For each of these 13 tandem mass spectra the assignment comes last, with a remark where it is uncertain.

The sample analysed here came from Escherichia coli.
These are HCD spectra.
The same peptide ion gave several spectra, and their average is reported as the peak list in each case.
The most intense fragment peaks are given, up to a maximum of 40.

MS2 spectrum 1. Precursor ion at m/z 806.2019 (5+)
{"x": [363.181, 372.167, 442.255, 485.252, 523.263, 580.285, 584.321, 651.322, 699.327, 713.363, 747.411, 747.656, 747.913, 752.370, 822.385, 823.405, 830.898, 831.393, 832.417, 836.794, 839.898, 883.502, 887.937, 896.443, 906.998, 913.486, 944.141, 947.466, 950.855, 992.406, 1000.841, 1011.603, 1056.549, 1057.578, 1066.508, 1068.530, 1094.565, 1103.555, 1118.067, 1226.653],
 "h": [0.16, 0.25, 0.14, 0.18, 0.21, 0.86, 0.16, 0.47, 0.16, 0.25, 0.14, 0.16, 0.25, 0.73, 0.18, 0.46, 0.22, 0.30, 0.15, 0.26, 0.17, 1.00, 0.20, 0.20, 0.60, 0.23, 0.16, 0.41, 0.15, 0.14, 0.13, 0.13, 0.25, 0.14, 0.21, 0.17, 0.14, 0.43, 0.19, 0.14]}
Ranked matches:
- QVSDGVAHIHASFNN[Deamidated]TIVTITDRQGNALGWATAGGSGFR, very low
- QVSDGVAHIHASFN[Deamidated]NTIVTITDRQGNALGWATAGGSGFR, very low
- QVSDGVAHIHASFNNTIVTITDRQGN[Deamidated]ALGWATAGGSGFR, very low
The doubt is over which residue is modified.
Annotation (best match):
ion	m/z
y5	523.263
y6	580.285
y7	651.322
y8	752.370
y9	823.405
b16-H2O 2+	831.393
b17-H2O 2+	887.937
y11	1066.508
y21 2+	1068.530
y22 2+	1118.067

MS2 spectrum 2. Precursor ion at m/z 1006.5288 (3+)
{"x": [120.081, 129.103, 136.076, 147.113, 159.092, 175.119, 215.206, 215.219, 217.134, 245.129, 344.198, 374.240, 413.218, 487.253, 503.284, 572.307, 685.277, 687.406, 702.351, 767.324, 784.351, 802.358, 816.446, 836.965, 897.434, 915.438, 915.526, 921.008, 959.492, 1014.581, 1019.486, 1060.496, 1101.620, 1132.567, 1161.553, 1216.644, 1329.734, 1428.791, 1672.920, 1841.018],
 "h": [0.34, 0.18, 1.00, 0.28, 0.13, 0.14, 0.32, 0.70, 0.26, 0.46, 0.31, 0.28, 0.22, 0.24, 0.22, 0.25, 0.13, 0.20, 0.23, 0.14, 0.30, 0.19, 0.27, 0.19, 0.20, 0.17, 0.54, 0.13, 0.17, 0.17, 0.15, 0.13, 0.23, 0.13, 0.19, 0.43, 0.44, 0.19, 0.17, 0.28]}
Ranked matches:
- QTEADASVIYVPAPFVLDSVVEAIEAGVK, high
Annotation:
ion	m/z
imm F	120.081
y1-H2O	129.103
imm Y	136.076
y1	147.113
PF-CO internal	217.134
PF internal	245.129
PFV internal	344.198
y4	374.240
PAPF internal	413.218
y5	503.284
PFVLD internal	572.307
b7-H2O	685.277
y7	687.406
b8-H2O	784.351
b8	802.358
y8	816.446
y16 2+	836.965
b9-H2O	897.434
b9	915.438
y9	915.526
y18 2+	921.008
y10	1014.581
b10-H2O	1060.496
y11	1101.620
y12	1216.644
y13	1329.734
y14	1428.791
y16	1672.920
y18	1841.018

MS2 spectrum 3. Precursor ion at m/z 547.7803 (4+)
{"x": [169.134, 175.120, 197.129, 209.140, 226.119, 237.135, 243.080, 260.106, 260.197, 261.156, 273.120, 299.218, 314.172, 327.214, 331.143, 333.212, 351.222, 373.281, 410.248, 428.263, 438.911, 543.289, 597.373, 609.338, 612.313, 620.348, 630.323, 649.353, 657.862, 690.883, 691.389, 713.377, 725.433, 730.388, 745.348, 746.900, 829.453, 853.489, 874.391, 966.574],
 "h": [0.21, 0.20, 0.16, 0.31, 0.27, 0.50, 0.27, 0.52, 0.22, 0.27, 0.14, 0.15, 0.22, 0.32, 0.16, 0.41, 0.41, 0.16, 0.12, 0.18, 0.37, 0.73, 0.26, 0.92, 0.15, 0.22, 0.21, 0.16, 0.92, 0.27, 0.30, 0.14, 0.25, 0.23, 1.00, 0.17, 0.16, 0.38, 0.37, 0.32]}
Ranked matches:
- RAVTDSDEPPVVRYDVQNK, fairly high
Annotation:
ion	m/z
PV-CO internal	169.134
PV internal	197.129
y2	261.156
a3	299.218
b3	327.214
b4-H2O	410.248
b4	428.263
y11 3+	438.911
b5	543.289
y10 2+	609.338
b6-H2O	612.313
b6	630.323
y11-NH3 2+	649.353
y11 2+	657.862
y12-H2O 2+	713.377
PVVRYD internal	730.388
b7	745.348
b8	874.391

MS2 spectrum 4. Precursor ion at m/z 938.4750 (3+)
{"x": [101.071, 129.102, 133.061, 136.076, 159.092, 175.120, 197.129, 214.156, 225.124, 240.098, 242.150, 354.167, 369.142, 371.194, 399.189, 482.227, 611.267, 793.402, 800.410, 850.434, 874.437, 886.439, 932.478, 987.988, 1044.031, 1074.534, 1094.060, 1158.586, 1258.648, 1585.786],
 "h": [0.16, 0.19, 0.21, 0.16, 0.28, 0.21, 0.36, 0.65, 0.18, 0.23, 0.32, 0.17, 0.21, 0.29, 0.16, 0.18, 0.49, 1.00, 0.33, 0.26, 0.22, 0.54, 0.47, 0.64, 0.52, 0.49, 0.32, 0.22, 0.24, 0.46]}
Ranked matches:
- QIEQEVLTTWPTEAISHAENVVYR, fairly high
Annotation:
ion	m/z
a1	101.071
imm Y	136.076
imm W	159.092
y1	175.120
a2	214.156
b2-NH3	225.124
b2	242.150
b3-NH3	354.167
b3	371.194
PTEA internal	399.189
b4-NH3	482.227
b5-NH3	611.267
y14 2+	793.402
y7	850.434
y15 2+	886.439
p-H2O 3+	932.478
y18 2+	1044.031
y9	1074.534
y11	1258.648
y14	1585.786

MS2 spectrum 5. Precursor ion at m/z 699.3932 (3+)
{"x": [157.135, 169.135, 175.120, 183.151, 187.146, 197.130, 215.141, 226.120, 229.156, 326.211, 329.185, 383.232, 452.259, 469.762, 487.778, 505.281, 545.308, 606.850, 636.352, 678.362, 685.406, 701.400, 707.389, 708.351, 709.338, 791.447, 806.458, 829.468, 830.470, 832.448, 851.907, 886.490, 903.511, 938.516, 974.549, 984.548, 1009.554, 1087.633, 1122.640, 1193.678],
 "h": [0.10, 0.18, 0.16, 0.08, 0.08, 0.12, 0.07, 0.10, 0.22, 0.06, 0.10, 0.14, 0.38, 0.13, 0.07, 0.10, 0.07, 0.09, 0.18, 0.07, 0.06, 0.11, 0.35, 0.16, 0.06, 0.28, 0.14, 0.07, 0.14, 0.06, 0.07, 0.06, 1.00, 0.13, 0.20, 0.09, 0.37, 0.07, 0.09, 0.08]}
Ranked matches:
- Q[Gln->pyro-Glu]NVKPQLFALAPVAGFKER, high
Annotation:
ion	m/z
PV-CO internal	169.135
y1	175.120
PV internal	197.130
PQ internal	226.120
y8 2+	452.259
b8 2+	469.762
y9 2+	487.778
b9 2+	505.281
y5	636.352
b6	678.362
y13-NH3 2+	701.400
y6	707.389
b7	791.447
y7	806.458
y8	903.511
b8	938.516
y9	974.549
b9	1009.554
y10	1087.633
b10	1122.640
b11	1193.678

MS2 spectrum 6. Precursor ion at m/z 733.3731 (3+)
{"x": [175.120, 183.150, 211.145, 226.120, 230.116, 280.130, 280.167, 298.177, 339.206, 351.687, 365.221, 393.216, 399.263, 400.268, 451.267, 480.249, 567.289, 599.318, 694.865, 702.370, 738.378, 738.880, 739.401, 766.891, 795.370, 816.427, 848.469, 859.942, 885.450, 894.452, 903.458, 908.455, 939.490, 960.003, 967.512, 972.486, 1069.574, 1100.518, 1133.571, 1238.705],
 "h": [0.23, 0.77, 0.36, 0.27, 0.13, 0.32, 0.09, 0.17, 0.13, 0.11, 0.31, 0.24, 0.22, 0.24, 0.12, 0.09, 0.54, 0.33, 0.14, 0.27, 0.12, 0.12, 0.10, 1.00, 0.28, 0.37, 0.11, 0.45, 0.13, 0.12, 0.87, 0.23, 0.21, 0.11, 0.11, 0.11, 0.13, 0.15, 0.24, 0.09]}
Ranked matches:
- Q[Gln->pyro-Glu]APISSVGSGSVEDRVTQLER, fairly high
Annotation:
ion	m/z
y1	175.120
PI-CO internal	183.150
PI internal	211.145
TQ internal	230.116
b3	280.130
PIS-H2O internal	280.167
PIS internal	298.177
a4	365.221
b4	393.216
y7 2+	451.267
b5	480.249
y12 2+	694.865
y13 2+	738.378
y13 2+ isotope	738.880
y14 2+	766.891
y15 2+	816.427
y16 2+	859.942
y17-H2O 2+	894.452
y17 2+	903.458
y18 2+	960.003

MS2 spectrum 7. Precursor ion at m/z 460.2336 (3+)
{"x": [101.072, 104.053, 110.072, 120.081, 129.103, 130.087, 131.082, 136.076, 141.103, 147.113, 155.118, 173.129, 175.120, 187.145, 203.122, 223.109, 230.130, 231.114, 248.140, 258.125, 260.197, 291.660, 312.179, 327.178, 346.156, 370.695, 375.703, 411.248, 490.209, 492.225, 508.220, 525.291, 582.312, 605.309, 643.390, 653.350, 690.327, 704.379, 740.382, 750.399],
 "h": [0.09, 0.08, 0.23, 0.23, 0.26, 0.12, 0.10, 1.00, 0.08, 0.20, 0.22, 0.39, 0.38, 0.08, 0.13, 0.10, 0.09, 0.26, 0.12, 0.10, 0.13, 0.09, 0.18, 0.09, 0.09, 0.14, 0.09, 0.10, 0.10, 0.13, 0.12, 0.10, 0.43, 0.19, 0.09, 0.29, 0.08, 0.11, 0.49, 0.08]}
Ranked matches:
- QFYSLSAGNVHR, high
Annotation:
ion	m/z
a1	101.072
imm H	110.072
imm F	120.081
imm Y	136.076
y1	175.120
a2	248.140
b2-H2O	258.125
y5 2+	291.660
y2	312.179
y6 2+	327.178
y7 2+	370.695
y3	411.248
b4-H2O	508.220
y4	525.291
y5	582.312
y6	653.350
y7	740.382

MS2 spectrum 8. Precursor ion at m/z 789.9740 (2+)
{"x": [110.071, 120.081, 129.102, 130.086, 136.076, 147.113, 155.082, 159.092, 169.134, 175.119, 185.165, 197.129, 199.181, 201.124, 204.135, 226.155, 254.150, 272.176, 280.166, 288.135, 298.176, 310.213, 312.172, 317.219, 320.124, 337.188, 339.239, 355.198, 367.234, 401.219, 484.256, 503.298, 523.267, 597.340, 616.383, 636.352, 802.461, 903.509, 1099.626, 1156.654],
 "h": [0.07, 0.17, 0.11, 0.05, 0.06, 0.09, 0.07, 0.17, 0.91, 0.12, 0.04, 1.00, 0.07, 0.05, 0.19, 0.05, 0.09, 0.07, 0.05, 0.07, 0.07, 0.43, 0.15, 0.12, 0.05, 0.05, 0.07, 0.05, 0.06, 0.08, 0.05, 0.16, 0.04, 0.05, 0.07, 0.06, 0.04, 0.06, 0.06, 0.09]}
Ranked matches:
- PVLLGPVTWLWLGK, high
Annotation:
ion	m/z
y1-H2O	129.102
y1-NH3	130.086
y1	147.113
GP internal	155.082
imm W	159.092
a2	169.134
b2	197.129
VT internal	201.124
y2	204.135
GPV internal	254.150
PVT-H2O internal	280.166
TW internal	288.135
PVT internal	298.176
b3	310.213
y3	317.219
GPVT internal	355.198
LGPV internal	367.234
TWL internal	401.219
PVTW internal	484.256
y4	503.298
PVTWL internal	597.340
y5	616.383
y6	802.461
y7	903.509
y9	1099.626
y10	1156.654

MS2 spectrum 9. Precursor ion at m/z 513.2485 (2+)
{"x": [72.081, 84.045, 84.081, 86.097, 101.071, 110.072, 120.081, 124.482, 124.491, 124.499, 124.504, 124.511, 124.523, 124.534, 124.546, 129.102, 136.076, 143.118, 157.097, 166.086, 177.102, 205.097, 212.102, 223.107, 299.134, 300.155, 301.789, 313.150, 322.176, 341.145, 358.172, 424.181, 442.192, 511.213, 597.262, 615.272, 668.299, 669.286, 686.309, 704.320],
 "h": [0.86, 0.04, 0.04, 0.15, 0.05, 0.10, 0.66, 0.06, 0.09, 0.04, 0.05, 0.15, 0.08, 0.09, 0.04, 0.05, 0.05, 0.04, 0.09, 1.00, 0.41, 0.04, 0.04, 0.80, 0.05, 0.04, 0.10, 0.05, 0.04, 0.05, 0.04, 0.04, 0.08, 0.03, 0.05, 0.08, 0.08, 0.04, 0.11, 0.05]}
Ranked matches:
- QTGATSSAVGF, fairly high
Annotation:
ion	m/z
imm V	72.081
imm Q-NH3	84.045
a1	101.071
imm F	120.081
VG-CO internal	129.102
VG internal	157.097
y1	166.086
y2-H2O	205.097
b2-H2O	212.102
y2	223.107
y3	322.176
b4-NH3	341.145
b4	358.172
b5-NH3	442.192
b7-H2O	615.272
b8-H2O	686.309
b8	704.320

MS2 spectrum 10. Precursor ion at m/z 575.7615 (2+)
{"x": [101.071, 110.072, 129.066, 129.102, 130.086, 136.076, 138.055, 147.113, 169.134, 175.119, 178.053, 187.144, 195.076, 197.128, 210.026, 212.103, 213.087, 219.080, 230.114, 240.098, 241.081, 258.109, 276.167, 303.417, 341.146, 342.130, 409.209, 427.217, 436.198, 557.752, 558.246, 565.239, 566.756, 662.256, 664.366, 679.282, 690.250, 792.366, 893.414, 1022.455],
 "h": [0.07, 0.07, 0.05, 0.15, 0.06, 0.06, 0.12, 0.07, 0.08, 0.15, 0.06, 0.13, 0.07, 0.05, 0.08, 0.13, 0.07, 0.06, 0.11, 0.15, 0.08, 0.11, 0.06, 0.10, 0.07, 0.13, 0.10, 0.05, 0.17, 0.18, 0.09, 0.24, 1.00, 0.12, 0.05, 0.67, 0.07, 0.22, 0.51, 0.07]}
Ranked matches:
- QETLNEC[Carbamidomethyl]TR, high
Annotation:
ion	m/z
a1	101.071
y1	175.119
a2	230.114
b2-H2O	240.098
b2-NH3	241.081
b2	258.109
y2	276.167
b3-H2O	341.146
b3-NH3	342.130
y3	436.198
y4	565.239
p-H2O 2+	566.756
y5-NH3	662.256
y5	679.282
y6	792.366
y7	893.414
y8	1022.455

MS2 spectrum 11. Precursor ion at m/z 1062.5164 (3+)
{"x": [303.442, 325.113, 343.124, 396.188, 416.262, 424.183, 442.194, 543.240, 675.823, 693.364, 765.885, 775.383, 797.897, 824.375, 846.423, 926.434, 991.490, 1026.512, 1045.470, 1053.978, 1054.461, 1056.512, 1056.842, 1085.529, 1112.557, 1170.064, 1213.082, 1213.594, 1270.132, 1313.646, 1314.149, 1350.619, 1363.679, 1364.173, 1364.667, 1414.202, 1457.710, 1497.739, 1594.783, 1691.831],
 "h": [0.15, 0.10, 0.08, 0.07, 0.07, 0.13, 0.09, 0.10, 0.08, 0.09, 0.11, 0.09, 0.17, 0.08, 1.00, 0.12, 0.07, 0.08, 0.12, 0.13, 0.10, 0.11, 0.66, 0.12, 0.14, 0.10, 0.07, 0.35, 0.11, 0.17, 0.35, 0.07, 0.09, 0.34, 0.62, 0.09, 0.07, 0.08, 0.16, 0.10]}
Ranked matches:
- QGSSVTSLSDTAATRIPYPTESQN[Deamidated]YNLGAR, medium
- QGSSVTSLSDTAATRIPYPTESQNYN[Deamidated]LGAR, very low
The doubt is over which residue is modified.
Annotation (best match):
ion	m/z
b4-NH3	343.124
y7-NH3 2+	396.188
y4	416.262
b5-NH3	442.194
b6-NH3	543.240
y12 2+	675.823
y6	693.364
y18 2+	1026.512
b11-H2O	1045.470
p-H2O 3+	1056.512
p-NH3 3+	1056.842
y20 2+	1112.557
y21 2+	1170.064
y22 2+	1213.594
y23 2+	1270.132
y24 2+	1313.646
y24 2+ isotope	1314.149
y12	1350.619
y25 2+	1364.173
y25 2+ isotope	1364.667

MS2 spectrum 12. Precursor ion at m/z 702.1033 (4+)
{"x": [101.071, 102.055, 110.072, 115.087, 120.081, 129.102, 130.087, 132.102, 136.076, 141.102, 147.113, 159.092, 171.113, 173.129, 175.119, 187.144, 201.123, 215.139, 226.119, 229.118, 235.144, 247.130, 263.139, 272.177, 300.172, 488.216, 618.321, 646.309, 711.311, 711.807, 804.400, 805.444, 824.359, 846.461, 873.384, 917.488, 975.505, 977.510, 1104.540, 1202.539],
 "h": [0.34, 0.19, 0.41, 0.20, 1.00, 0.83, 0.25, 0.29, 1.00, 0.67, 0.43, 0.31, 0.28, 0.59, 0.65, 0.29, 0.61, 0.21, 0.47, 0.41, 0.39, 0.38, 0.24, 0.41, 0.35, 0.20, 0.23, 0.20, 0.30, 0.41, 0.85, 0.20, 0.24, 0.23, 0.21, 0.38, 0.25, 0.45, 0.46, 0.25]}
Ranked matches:
- QAQYN[Deamidated]FVGASEQLESAHRSVVQTVR, low
Annotation:
ion	m/z
a1	101.071
imm E	102.055
imm H	110.072
imm F	120.081
imm Y	136.076
y1	175.119
a3	300.172
y14 2+	805.444
y18 2+	977.510

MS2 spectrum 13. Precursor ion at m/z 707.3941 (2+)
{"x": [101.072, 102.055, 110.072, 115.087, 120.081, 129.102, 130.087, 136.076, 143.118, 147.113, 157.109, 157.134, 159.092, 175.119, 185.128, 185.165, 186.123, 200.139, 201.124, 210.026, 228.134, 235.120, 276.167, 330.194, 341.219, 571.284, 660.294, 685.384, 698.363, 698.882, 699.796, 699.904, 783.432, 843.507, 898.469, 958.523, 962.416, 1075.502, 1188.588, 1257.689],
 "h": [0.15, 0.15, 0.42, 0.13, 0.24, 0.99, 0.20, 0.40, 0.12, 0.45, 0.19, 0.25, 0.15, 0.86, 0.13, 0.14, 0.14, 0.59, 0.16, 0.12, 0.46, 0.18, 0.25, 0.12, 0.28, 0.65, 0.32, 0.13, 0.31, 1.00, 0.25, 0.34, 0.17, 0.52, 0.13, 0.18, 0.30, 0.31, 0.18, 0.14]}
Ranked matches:
- RAVEDLVNTQIR, fairly high
Annotation:
ion	m/z
imm Q	101.072
imm E	102.055
y1-H2O	157.109
y1	175.119
b5	571.284
p-NH3 2+	698.882
b7	783.432
y7	843.507
y8	958.523
y11	1257.689